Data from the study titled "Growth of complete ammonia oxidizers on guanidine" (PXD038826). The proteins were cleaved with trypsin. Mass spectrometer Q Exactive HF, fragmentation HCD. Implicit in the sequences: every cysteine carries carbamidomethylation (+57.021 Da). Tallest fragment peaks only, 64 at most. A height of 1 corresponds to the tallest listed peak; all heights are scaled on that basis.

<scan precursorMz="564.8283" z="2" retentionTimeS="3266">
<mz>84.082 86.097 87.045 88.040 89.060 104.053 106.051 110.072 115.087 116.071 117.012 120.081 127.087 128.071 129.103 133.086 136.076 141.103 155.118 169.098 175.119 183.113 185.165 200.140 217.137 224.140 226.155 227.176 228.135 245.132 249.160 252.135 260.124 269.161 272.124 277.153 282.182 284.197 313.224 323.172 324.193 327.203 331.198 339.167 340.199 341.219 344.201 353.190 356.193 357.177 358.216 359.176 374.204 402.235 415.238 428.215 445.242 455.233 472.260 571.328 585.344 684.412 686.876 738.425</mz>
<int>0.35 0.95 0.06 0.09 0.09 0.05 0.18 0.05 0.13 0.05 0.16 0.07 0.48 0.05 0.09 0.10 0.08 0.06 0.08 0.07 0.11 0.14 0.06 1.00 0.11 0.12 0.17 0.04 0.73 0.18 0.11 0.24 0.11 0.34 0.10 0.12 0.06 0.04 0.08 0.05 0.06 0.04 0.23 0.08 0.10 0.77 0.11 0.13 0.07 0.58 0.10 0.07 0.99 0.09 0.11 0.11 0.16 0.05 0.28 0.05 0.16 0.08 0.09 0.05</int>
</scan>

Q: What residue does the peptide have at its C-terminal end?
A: Serine (S).

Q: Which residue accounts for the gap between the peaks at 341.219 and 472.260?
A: It works out to 131.041, which fits methionine (M) (residue mass 131.040).

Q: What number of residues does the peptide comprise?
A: The peptide has 10 residues.

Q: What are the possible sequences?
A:
#1 NLIMIVAPK[+43.0058]S 0.90

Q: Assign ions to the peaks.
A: 86.097 is imm(L/I), 88.040 is y1-18, 104.053 is imm(M), 106.051 is y1, 141.103 is AP-28 internal, 169.098 is AP internal, 200.140 is a2, 217.137 is IM-28 internal, 227.176 is LI internal, 228.135 is b2, 245.132 is IM internal, 260.124 is y2-17, 269.161 is PK[+43.0058] internal, 277.153 is y2, 284.197 is IVA internal, 313.224 is a3, 324.193 is b3-17, 340.199 is APK[+43.0058] internal, 341.219 is b3, 344.201 is MIV internal, 356.193 is y3-18, 357.177 is y3-17, 358.216 is LIM internal, 374.204 is y3, 415.238 is MIVA internal, 428.215 is y4-17, 445.242 is y4, 455.233 is b4-17, 472.260 is b4, 585.344 is b5, 684.412 is b6, 738.425 is b7-17